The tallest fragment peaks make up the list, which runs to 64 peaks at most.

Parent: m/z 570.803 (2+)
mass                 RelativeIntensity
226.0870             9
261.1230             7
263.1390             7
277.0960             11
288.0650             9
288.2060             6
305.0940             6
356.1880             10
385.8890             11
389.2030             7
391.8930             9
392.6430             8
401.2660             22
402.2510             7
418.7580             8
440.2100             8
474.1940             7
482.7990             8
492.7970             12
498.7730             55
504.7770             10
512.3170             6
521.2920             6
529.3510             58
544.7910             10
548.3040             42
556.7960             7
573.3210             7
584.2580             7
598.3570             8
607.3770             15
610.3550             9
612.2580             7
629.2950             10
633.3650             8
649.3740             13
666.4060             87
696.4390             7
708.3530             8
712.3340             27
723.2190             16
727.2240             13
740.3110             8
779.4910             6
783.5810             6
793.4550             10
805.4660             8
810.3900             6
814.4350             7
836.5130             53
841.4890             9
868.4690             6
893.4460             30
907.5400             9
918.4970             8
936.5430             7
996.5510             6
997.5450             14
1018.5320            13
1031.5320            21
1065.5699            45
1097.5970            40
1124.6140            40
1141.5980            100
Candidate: [Carbamidomethyl]-SC[Carbamidomethyl]GLHQLLR
Estimated probability: 60%
Measured neutral mass: 1139.591 Da
Labelled peaks: a2 (277.0960); y2 (288.2060); b2 (305.0940); y7++ (418.7580); y8++ (498.7730); y4-NH3 (512.3170); y4 (529.3510); b5 (612.2580); y5-NH3 (649.3740); y5 (666.4060); b6 (740.3110); y6 (779.4910); y7 (836.5130); y8 (996.5510)

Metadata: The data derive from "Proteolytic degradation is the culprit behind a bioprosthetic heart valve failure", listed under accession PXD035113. The sample comes from Homo sapiens. The protein sample was treated with trypsin for digestion. The experiment used maXis as its mass spectrometer.